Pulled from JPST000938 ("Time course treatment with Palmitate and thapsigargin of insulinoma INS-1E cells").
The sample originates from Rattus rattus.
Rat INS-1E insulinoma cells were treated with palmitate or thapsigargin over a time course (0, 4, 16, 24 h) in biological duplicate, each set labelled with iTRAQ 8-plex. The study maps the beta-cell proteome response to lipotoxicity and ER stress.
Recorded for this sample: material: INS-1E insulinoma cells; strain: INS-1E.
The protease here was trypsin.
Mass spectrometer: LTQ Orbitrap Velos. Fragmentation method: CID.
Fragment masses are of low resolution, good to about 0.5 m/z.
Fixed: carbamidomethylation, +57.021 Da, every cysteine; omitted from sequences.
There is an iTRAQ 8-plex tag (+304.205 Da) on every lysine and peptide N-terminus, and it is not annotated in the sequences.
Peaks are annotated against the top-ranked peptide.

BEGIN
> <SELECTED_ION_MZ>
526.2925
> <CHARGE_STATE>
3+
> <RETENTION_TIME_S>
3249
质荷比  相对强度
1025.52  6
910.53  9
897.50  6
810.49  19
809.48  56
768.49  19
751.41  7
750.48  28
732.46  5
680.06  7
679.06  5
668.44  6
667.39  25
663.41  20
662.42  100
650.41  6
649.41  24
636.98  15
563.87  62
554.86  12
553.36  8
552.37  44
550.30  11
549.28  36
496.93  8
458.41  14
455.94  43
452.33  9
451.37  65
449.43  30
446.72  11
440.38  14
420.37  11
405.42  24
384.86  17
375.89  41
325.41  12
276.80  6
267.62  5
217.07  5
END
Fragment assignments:
451.37  y1
552.37  y2
276.80  y2++
667.39  y3
768.49  y4
384.86  y4++
458.41  y5++
420.37  b1
549.28  b2
662.42  b3
809.48  b4
405.42  b4++
910.53  b5
455.94  b5++
1025.52  b6
563.87  b7++
649.41  y3-H2O
750.48  y4-H2O
375.89  y4-H2O++
897.50  y5-H2O
449.43  y5-H2O++
446.72  b5-H2O++
554.86  b7-H2O++
452.33  y1 isotope
550.30  b2 isotope
553.36  y2 isotope
663.41  b3 isotope
668.44  y3 isotope
810.49  b4 isotope
Suggested sequence: DELFTDTK
Reliability: secure
Theoretical neutral mass: 1575.8606 Da
Precursor mass error: -3.1 ppm
Matched intensity: 90%
Residues whose order the peaks leave open: none